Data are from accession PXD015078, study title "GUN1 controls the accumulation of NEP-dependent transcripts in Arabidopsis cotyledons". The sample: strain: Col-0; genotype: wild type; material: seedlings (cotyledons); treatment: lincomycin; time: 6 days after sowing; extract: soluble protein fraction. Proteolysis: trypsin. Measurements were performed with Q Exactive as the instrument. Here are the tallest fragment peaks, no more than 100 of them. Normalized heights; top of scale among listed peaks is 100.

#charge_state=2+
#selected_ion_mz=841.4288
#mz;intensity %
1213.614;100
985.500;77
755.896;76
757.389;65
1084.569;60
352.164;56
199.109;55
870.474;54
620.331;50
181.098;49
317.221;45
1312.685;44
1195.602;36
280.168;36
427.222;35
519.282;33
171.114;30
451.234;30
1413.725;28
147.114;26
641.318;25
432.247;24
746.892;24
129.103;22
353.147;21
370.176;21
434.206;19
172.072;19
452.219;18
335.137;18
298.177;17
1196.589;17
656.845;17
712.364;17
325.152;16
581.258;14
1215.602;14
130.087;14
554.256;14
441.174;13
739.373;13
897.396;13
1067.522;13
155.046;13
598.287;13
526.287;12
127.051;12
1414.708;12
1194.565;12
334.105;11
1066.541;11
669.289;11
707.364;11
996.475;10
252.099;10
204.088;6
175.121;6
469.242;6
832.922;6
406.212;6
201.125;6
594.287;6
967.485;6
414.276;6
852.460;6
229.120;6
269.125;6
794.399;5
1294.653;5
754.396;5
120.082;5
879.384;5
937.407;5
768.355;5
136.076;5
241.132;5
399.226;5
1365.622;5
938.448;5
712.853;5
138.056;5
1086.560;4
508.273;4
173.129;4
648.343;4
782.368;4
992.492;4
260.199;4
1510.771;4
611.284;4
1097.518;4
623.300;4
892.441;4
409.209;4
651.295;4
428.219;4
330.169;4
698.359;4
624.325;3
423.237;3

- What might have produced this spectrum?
  GNPTVEVDIHTSN(deam)GIK
Probability: 99%

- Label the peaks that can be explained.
  147.114: y1 +K | 260.199: y2 +I | 317.221: y3 +G | 432.247: y4 +N(deam) | 519.282: y5 +S | 620.331: y6 +T | 757.389: y7 +H | 870.474: y8 +I | 985.500: y9 +D | 1084.569: y10 +V | 1213.614: y11 +E | 1312.685: y12 +V | 656.845: y12^2 | 1413.725: y13 +T | 707.364: y13^2 | 1510.771: y14 +P | 755.896: y14^2 | 172.072: b2 +GN | 269.125: b3 +P | 370.176: b4 +T | 469.242: b5 +V | 598.287: b6 +E | 1365.622: b13 | 129.103: y1-H2O | 130.087: y1-NH3 | 739.373: y7-H2O | 852.460: y8-H2O | 427.222: y8-NH3^2 | 967.485: y9-H2O | 1195.602: y11-H2O | 1196.589: y11-NH3 | 698.359: y13-H2O^2 | 746.892: y14-H2O^2 | 155.046: b2-NH3 | 252.099: b3-NH3 | 352.164: b4-H2O | 353.147: b4-NH3 | 451.234: b5-H2O | 452.219: b5-NH3 | 581.258: b6-NH3 | 241.132: a3 | 832.922: p-NH3^2 | 171.114: internal GI | 173.129: internal TV-CO | 181.098: internal PT-H2O | 199.109: internal PT | 201.125: internal TV | 229.120: internal VE | 280.168: internal PTV-H2O | 298.177: internal PTV | 330.169: internal TVE | 441.174: internal HTSN(deam) | 526.287: internal PTVEV | 641.318: internal PTVEVD

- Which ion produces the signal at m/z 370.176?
  m/z 370.176 is b4: the first 4 residues (GNPT), charge 1+.

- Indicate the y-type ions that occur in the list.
  y1, y2, y3, y4, y5, y6, y7, y8, y9, y10, y11, y12, y13 and y14.